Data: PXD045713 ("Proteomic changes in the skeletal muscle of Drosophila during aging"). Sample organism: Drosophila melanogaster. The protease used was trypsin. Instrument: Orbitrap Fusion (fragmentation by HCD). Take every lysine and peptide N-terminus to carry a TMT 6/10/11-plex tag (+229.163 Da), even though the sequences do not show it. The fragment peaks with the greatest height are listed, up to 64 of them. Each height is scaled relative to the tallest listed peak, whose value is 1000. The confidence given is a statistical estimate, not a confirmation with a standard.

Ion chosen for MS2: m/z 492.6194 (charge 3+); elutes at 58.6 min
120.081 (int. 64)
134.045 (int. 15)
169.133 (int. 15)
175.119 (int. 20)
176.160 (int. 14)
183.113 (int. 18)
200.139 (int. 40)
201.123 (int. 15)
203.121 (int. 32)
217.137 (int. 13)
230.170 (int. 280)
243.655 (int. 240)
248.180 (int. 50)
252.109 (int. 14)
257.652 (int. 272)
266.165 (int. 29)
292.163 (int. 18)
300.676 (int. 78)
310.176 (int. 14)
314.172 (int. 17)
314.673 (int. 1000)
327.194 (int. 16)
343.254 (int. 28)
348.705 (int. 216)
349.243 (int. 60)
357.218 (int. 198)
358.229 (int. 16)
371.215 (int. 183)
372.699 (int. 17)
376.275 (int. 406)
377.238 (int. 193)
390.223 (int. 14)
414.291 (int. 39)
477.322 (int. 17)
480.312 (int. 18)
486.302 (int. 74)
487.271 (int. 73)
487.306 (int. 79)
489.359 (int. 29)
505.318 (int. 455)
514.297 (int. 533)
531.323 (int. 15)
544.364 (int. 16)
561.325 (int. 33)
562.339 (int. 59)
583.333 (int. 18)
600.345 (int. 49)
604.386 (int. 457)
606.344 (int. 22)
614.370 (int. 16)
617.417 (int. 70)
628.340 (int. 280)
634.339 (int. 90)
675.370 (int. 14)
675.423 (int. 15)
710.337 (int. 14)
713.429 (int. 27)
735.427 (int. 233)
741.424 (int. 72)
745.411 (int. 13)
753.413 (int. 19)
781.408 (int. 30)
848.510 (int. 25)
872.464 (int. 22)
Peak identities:
m/z 376.275: y1
m/z 505.318: y2
m/z 604.386: y3
m/z 735.427: y4
m/z 848.510: y5
m/z 377.238: b1
m/z 514.297: b2
m/z 257.652: b2++
m/z 628.340: b3
m/z 314.673: b3++
m/z 741.424: b4
m/z 371.215: b4++
m/z 872.464: b5
m/z 487.306: y2-H2O
m/z 349.243: a1
m/z 486.302: a2
m/z 600.345: a3
m/z 713.429: a4
m/z 252.109: internal HN
m/z 120.081: immonium F
m/z 230.170: tag ion
Likeliest peptide: FHNLMVEK (confidence 0.99)
Calculated monoisotopic mass: 1474.8372 Da | Precursor mass error: -0.6 ppm | Intensity explained: 73% | Bonds covered: 7 of 7 | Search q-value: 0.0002 | From protein: Phosphotransferase (Hex-A, Q9W330) | Residues: 493-500 | Organism: Drosophila melanogaster | Observed mass: 1474.836 Da | Order not fixed by the main ion series: none